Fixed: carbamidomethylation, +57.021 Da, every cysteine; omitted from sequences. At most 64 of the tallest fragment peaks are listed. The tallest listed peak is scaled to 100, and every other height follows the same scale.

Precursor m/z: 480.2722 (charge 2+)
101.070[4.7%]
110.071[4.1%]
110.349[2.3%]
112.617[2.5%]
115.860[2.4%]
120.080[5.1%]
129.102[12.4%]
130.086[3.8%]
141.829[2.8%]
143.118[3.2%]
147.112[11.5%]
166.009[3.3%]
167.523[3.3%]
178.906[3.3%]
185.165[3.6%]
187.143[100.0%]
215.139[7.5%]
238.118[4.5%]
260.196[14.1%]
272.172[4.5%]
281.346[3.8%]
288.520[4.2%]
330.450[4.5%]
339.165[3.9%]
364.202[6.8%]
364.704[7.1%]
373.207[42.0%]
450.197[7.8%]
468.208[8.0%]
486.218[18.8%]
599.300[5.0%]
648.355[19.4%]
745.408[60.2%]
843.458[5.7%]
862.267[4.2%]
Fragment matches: [(147.11, "y1 +K"), (260.20, "y2 +I"), (648.36, "y6"), (745.41, "y7 +P"), (373.21, "y7^2+"), (215.14, "b2 +TI"), (129.10, "y1-18"), (130.09, "y1-17"), (364.20, "y7-18^2+"), (187.14, "a2"), (486.22, "int PGTTE"), (599.30, "int PGTTEI")]
Candidate: TIPGTTEIK - high
Formula: C42H74N10O15; Monoisotopic mass: 958.5335 Da; Precursor mass error: -3.8 ppm; Intensity explained: 75%; Cleavages seen: 4 of 8; Protein: Acriflavin resistance protein (Fjoh_1268, A5FKH7); Position in protein: 699-707

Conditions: This one is from Flavobacterium johnsoniae UW101. The sample: strain: UW101; extract: SDS-PAGE gel bands, trypsin digest. The digestion used trypsin. Acquired on Orbitrap Fusion Lumos.